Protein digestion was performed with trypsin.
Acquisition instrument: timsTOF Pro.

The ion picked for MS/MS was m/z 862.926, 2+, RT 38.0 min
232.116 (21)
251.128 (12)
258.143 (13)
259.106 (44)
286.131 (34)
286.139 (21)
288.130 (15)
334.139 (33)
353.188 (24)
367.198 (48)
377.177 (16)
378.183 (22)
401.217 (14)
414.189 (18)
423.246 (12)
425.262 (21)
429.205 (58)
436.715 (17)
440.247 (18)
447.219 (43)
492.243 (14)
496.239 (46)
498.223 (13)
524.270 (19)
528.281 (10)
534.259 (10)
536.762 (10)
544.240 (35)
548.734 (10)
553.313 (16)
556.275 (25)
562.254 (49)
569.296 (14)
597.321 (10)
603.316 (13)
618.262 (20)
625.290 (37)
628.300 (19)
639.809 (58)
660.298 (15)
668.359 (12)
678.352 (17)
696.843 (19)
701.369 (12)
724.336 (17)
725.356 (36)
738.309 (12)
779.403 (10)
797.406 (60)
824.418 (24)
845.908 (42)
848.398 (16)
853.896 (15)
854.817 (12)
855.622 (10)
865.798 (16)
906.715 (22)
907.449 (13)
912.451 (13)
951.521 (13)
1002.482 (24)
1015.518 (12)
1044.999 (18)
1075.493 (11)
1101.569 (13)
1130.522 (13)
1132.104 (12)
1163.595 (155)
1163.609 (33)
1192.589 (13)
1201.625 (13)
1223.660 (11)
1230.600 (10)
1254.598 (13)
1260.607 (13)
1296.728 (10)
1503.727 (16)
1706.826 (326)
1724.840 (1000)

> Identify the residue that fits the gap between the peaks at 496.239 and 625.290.
Delta = 129.051; match: glutamate (E) (residue mass 129.043).

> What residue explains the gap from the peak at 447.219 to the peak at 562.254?
The difference is 115.035, which corresponds to aspartate (D), residue mass 115.027.

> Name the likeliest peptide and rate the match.
EFGLDPDKVVEEYGK (prob. 99%)

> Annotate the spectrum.
259.106 = b(2)-H2O | 286.139 = GLD internal | 334.139 = b(3) | 367.198 = y(3) | 429.205 = b(4)-H2O | 447.219 = b(4) | 492.243 = b(9)-H2O^2 | 496.239 = y(4) | 534.259 = a(5) | 544.240 = b(5)-H2O | 562.254 = b(5) | 625.290 = y(5) | 639.809 = y(11)^2 | 668.359 = PDKVVE internal | 951.521 = y(8) | 1163.595 = y(10) | 1260.607 = y(11)-H2O | 1503.727 = b(13)-H2O | 1724.840 = prec